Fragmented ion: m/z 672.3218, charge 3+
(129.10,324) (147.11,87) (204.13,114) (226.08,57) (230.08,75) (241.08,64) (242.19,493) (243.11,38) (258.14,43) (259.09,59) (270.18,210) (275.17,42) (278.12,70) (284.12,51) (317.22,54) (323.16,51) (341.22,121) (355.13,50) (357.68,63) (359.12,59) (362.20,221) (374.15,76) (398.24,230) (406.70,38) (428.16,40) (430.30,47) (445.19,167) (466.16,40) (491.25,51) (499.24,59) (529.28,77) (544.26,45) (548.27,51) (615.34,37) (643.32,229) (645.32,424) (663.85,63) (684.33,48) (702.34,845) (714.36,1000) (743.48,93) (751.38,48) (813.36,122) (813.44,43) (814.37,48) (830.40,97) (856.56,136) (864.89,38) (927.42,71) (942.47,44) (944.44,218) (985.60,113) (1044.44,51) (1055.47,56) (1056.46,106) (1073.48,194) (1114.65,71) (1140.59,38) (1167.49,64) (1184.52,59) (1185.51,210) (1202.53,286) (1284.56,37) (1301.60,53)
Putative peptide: (cam)-VIAGMNAVEENQGPGESQK, probability 75%
Measured neutral mass: 2013.944 Da
Assigned peaks:
129.10 → a1
147.11 → y1
241.08 → internal-EE-H2O
242.19 → a2
243.11 → internal-NQ
258.14 → y2-NH3
259.09 → internal-EE
270.18 → b2
275.17 → y2
284.12 → internal-PGE
323.16 → y6(2+)
341.22 → b3
362.20 → y3
374.15 → internal-AGMN
398.24 → b4
406.70 → y8-H2O(2+)
491.25 → y4
529.28 → b5
548.27 → y5
643.32 → b6
645.32 → y6
684.33 → y7-H2O
702.34 → y7
714.36 → b7
830.40 → y8
864.89 → y17-NH3(2+)
927.42 → y9-NH3
942.47 → b9
944.44 → y9
1055.47 → y10-H2O
1056.46 → y10-NH3
1073.48 → y10
1184.52 → y11-H2O
1185.51 → y11-NH3
1202.53 → y11
1284.56 → y12-NH3
1301.60 → y12

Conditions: Derived from Homo sapiens. Recorded for this sample: material: recombinant DNMT3A1 (1-427) in complex with H3Kc36me2 nucleosomes; treatment: EDC/sulfo-NHS cross-linking; extract: gel bands above DNMT3A1 1-427, tryptic digest. The proteins were cleaved with trypsin. Data acquired on Orbitrap Fusion Lumos.